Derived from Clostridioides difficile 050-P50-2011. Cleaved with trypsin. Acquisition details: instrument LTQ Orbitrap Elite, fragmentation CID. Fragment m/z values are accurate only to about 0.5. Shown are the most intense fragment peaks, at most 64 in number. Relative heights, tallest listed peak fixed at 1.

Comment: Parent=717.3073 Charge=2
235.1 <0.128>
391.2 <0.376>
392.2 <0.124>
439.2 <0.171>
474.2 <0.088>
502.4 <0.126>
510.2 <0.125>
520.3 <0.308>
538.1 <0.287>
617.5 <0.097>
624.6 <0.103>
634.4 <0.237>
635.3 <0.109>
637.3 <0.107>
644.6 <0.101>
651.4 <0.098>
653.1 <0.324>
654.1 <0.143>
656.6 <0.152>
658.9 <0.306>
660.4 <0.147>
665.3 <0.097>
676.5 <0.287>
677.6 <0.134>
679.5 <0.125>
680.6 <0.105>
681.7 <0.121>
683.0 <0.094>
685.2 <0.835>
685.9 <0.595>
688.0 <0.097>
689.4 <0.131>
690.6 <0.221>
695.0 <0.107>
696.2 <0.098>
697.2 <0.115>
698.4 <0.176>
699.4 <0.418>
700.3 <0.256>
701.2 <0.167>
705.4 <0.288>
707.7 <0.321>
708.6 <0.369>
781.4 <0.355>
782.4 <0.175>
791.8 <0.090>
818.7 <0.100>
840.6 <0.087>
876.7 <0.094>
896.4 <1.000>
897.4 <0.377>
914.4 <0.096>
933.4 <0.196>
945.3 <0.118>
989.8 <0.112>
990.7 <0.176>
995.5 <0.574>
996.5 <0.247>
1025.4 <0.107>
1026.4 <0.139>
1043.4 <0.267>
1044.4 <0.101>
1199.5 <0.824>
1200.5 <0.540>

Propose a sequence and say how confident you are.
SM[+15.9949]GM[+15.9949]VDFNEPFK (0.99)

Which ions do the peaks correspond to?
235.1 = b2, 391.2 = y3, 392.2 = y3 isotope, 439.2 = b4, 510.2 = a5, 520.3 = y4, 538.1 = b5, 634.4 = y5, 635.3 = y5 isotope, 653.1 = b6, 654.1 = b6 isotope, 708.6 = prec-H2O++, 781.4 = y6, 782.4 = y6 isotope, 896.4 = y7, 897.4 = y7 isotope, 914.4 = b8, 995.5 = y8, 996.5 = y8 isotope, 1025.4 = b9-H2O, 1026.4 = b9-NH3, 1043.4 = b9, 1044.4 = b9 isotope, 1199.5 = y10, 1200.5 = y10 isotope

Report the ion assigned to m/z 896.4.
m/z 896.4 represents y7, namely the last 7 residues (DFNEPFK), charge 1+.

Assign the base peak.
The peak at m/z 896.4 belongs to y7, i.e. the last 7 residues (DFNEPFK), charge 1+.

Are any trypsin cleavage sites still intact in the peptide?
Missed cleavages: none.

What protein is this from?
Leucine--tRNA ligase (leuS, Q182K8), residues 541 to 552.